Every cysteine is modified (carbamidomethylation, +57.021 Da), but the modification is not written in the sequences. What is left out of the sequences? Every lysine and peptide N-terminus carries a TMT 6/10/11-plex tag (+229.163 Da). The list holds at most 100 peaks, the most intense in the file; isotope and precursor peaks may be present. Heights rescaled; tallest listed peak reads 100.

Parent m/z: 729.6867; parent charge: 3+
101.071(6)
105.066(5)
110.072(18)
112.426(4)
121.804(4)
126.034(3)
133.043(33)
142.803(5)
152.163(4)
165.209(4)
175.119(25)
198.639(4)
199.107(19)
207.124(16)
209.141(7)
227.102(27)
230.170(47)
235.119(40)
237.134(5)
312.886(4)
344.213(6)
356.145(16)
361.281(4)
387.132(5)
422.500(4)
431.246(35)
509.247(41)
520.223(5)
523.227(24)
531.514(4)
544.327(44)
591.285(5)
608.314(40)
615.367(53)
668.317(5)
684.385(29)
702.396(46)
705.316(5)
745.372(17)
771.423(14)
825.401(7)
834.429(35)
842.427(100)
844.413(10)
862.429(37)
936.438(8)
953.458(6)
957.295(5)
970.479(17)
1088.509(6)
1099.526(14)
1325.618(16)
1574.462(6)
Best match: NSIASCPEEQPHVGNYR
Posterior probability: 99%
Share of listed intensity explained: 87%
Bonds covered: 13 of 16
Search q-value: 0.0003
From protein: MAP/microtubule affinity-regulating kinase 4 (MARK4, Q96L34)
Precursor neutral mass: 2186.038 Da
Residues the ladder does not order: P7-E8, G14-Y16
Assigned peaks:
101.07 → imm Q
110.07 → imm H
133.04 → imm C(cam)
175.12 → y(1)
199.11 → int. PE-CO
207.12 → int. PH-CO
209.14 → int. HV-CO
227.10 → int. PE
230.17 → cleaved tag
235.12 → int. PH
237.13 → int. HV
344.21 → b(1)
356.15 → int. PEE
387.13 → int. CPE
431.25 → b(2)
509.25 → y(4)
544.33 → b(3)
591.29 → y(5)-NH3
608.31 → y(5)
615.37 → b(4)
668.32 → int. PHVGNY
684.39 → b(5)-H2O
702.40 → b(5)
745.37 → y(6)
825.40 → y(7)-NH3
834.43 → a(6)
842.43 → y(7)
844.41 → b(6)-H2O
862.43 → b(6)
953.46 → y(8)-NH3
970.48 → y(8)
1099.53 → y(9)
1325.62 → y(11)

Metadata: Sampled organism(s): Homo sapiens. The sample: material: lysate mix of HEK293, K-562, HepG2 cells and placenta; method: kinobeads pull-down, TMT labelled. Cleavage enzyme: trypsin.